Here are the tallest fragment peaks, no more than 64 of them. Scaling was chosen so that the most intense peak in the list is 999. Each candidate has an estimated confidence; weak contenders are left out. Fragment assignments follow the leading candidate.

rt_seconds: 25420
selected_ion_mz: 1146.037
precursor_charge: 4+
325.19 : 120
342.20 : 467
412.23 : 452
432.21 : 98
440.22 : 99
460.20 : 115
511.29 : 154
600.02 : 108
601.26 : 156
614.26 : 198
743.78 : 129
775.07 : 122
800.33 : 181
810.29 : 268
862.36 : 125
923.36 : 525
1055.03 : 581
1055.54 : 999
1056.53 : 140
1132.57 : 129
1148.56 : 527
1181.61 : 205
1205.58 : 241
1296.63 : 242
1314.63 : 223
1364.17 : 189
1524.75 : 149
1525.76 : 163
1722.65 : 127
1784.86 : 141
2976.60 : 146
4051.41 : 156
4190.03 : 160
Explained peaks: 412.23 [y3] | 511.29 [y4] | 1181.61 [y11] | 1296.63 [y12] | 1524.75 [y14] | 1784.86 [y16] | 1055.03 [y19++] | 1205.58 [y22++] | 1314.63 [y24++] | 1364.17 [y25++] | 810.29 [b7] | 923.36 [b8] | 1722.65 [b14-H2O] | 325.19 [int PLN] | 342.20 [int ILD] | 460.20 [int IWC(+57.02)] | 1055.54 [y19++ isotope] | 1525.76 [y14 isotope]
Plausible peptides:
  GETDDEYIWC(+57.02)IEQTLVFAN(+0.98)GEPLNM(+15.99)ILDDGGDLTNLVHQK as its M+1 isotope - very likely
Matched intensity: 68% | From protein: Adenosylhomocysteinase (TRIADDRAFT_63278, B3RVD8) | Location: 104-143 | Observed mass: 4580.119 Da (M+1 peak) | Order taken from the database: G1-Y7, W9-L15, F17-A18, N19-E21, P22-N24, M25-I26, L27-D28, G30-L36, H38-K40

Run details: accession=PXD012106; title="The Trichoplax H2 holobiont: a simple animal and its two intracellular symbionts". Sampled organism(s): Trichoplax sp. H2. Recorded for this sample: material: whole animals. Protein cleavage by trypsin. Fragmentation by HCD; spectra measured on Q Exactive.